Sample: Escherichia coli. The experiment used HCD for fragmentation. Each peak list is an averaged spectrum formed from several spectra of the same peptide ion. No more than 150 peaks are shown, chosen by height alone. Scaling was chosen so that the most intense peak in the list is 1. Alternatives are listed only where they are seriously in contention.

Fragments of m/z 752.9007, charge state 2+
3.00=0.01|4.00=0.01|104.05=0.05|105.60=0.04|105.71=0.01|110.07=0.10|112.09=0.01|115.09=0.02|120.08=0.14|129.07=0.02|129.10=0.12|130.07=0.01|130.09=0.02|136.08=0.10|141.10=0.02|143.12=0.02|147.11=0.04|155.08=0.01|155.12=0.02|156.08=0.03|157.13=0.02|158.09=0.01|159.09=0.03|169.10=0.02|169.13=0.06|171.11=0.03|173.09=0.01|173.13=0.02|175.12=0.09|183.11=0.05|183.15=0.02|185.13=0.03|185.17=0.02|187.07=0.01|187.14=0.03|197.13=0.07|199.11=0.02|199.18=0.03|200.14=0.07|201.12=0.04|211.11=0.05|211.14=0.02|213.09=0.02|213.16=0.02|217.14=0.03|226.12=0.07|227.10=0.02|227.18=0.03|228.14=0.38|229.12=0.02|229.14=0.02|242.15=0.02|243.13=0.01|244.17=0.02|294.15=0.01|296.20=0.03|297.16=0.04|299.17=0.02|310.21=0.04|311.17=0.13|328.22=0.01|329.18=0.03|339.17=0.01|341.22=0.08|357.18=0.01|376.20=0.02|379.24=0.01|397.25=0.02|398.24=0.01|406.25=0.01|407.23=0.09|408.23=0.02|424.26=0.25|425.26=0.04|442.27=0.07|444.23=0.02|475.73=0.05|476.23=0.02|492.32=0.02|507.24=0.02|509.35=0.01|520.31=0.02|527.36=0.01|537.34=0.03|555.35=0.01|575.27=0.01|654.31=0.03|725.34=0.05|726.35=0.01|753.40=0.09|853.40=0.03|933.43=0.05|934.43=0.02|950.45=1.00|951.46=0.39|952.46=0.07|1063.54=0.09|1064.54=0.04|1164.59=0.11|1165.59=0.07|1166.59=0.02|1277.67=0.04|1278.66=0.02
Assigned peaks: 104.05 is imm(M) | 112.09 is imm(R-NH3) | 120.08 is imm(F) | 158.09 is y1-NH3 | 175.12 is y1 | 183.15 is internal-IP-CO | 200.14 is a2 | 211.11 is b2-NH3 | 211.14 is internal-IP | 226.12 is internal-PQ | 228.14 is b2 | 229.14 is b2 13C | 297.16 is internal-PQA | 310.21 is internal-LTI-H2O | 311.17 is internal-NLT-H2O | 328.22 is internal-LTI | 329.18 is internal-NLT | 341.22 is b3 | 376.20 is y3 | 424.26 is b4-H2O | 425.26 is b4-H2O 13C | 442.27 is b4 | 444.23 is internal-PQAF | 475.73 is y8(2+) | 476.23 is y8(2+) 13C | 507.24 is y4 | 527.36 is a5 | 537.34 is b5-H2O | 555.35 is b5 | 575.27 is internal-PQAFM | 654.31 is y5 | 725.34 is y6 | 726.35 is y6 13C | 853.40 is y7 | 933.43 is y8-NH3 | 934.43 is y8-NH3 13C | 950.45 is y8 | 951.46 is y8 13C | 952.46 is y8 13C2 | 1063.54 is y9 | 1064.54 is y9 13C | 1164.59 is y10 | 1165.59 is y10 13C | 1166.59 is y10 13C2 | 1277.67 is y11 | 1278.66 is y11 13C
Peptide call: LNLTIPQAFMSNR, probability 99%
PTMs: none
Chemical formula: C66H109N19O19S
Calculated monoisotopic mass: 1503.7868 Da
Bonds covered: 10 of 12
Protein match: Outer membrane usher protein FimD (fimD, P30130)
Location: 156-168
Protein's organism: Escherichia coli
Stretches of unproven order: L1-N2, S11-N12